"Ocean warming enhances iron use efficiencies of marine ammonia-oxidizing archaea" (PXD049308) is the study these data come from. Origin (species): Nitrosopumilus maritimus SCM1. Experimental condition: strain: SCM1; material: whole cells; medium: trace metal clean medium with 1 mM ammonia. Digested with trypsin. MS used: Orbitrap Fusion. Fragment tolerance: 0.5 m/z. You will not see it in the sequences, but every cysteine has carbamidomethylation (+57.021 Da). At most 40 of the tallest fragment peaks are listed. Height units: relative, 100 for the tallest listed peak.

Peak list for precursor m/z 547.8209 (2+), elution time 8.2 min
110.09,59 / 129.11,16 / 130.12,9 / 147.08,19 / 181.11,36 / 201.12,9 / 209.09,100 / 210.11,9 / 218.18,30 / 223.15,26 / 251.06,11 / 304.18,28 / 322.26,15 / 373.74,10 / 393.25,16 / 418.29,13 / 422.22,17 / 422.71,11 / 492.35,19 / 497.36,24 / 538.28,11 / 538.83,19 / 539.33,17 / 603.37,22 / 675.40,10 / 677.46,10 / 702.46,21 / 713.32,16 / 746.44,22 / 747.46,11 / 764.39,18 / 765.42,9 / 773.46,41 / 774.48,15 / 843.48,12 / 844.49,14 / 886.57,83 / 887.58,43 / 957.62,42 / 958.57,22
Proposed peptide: HALAVGQSIAK (confidence 0.99)
Mods: none; Elemental formula: C48H83N15O14; Calculated monoisotopic mass: 1093.6244 Da; Precursor error: +2.6 ppm; Explained intensity: 73%; Bond coverage: 9 of 10; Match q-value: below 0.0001; Taxon: Nitrosopumilus maritimus; Observed mass: 1093.627 Da; Order not fixed by the main ion series: G6-Q7
Peak labels:
110.09,59 <unassigned> / 129.11,16 <y1-H2O> / 130.12,9 <unassigned> / 147.08,19 <y1> / 181.11,36 <a2> / 201.12,9 <y2-NH3> / 209.09,100 <b2> / 210.11,9 <unassigned> / 218.18,30 <y2> / 223.15,26 <unassigned> / 251.06,11 <unassigned> / 304.18,28 <b3-H2O> / 322.26,15 <b3> / 373.74,10 <unassigned> / 393.25,16 <b4> / 418.29,13 <y4> / 422.22,17 <unassigned> / 422.71,11 <unassigned> / 492.35,19 <b5> / 497.36,24 <unassigned> / 538.28,11 <unassigned> / 538.83,19 <precursor-H2O²⁺> / 539.33,17 <unassigned> / 603.37,22 <y6> / 675.40,10 <unassigned> / 677.46,10 <b7> / 702.46,21 <y7> / 713.32,16 <unassigned> / 746.44,22 <b8-H2O> / 747.46,11 <b8-H2O iso1> / 764.39,18 <b8> / 765.42,9 <b8 iso1> / 773.46,41 <y8> / 774.48,15 <y8 iso1> / 843.48,12 <unassigned> / 844.49,14 <unassigned> / 886.57,83 <y9> / 887.58,43 <y9 iso1> / 957.62,42 <y10> / 958.57,22 <y10 iso1>